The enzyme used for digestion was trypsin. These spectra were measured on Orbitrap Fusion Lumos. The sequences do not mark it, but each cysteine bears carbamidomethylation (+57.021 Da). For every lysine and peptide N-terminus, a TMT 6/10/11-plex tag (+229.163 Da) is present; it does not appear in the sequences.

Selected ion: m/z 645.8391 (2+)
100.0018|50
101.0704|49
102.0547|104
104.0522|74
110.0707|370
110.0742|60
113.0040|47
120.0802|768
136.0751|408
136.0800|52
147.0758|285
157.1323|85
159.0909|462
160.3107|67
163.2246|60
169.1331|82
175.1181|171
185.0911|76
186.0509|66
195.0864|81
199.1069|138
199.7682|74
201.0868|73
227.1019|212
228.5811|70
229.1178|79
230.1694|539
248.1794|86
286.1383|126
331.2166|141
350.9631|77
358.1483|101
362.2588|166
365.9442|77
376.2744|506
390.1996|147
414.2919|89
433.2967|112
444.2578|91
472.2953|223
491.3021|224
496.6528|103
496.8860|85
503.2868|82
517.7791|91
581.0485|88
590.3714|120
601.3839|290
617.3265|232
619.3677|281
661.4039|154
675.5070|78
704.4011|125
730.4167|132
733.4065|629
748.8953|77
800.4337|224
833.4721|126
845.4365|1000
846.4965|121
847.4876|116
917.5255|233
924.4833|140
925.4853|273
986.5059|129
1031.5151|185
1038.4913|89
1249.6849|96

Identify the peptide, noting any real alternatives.
CLNIDWIQ, 0.98

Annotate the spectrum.
* 845.4365 = b5
* 230.1694 = tag ion
* 159.0909 = immonium W
* 147.0758 = y1
* 617.3265 = b3
* 1031.5151 = b6
* 390.1996 = b1
* 730.4167 = b4
* 503.2868 = b2
* 101.0704 = immonium Q